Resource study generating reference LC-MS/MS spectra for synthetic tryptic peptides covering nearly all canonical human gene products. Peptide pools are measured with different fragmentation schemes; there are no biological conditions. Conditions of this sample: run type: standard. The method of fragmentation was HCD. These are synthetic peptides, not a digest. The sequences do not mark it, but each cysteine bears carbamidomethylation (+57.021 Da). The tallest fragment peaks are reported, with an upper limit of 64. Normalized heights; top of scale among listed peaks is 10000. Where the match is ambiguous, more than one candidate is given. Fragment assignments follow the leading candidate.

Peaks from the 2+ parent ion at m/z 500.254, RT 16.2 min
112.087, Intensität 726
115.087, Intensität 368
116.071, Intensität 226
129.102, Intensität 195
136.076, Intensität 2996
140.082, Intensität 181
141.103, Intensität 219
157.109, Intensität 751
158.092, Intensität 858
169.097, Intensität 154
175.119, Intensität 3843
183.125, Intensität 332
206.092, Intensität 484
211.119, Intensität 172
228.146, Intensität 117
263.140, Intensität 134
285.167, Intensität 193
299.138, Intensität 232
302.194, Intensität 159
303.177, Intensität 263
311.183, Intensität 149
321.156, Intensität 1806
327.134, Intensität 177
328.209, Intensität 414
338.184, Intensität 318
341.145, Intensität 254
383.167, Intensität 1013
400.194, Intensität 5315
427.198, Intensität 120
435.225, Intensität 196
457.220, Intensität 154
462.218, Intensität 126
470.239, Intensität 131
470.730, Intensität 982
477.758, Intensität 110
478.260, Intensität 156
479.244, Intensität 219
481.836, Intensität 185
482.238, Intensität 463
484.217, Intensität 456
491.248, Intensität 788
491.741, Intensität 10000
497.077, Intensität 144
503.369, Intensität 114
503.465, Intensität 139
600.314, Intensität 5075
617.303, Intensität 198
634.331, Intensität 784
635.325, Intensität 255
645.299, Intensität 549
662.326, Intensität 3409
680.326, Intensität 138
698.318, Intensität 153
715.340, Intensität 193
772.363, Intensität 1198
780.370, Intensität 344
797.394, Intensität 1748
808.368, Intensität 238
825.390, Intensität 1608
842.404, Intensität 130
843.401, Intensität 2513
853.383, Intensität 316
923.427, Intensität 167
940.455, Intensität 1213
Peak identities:
112.087	immonium R-NH3
136.076	immonium Y
157.109	y1-H2O
158.092	y1-NH3
175.119	y1
211.119	b2-NH3
228.146	b2
263.140	int VY
285.167	b3
299.138	int YY-CO
321.156	y2-NH3
327.134	int YY
338.184	y2
383.167	b4-NH3
400.194	b4
482.238	b5-NH3
484.217	y3-NH3
491.248	precursor-H2O(2+)
491.741	precursor-NH3(2+)
600.314	y4
634.331	a6
645.299	b6-NH3
662.326	b6
698.318	y5-NH3
715.340	y5
772.363	y6
797.394	a7
808.368	b7-NH3
825.390	b7
843.401	y7
Proposed sequence: RAGDVYYR
Chance of being right: 99%
Mods: none
Formula: C44H66N14O13
Calculated mass: 998.4934 Da
Bonds covered: 6 of 7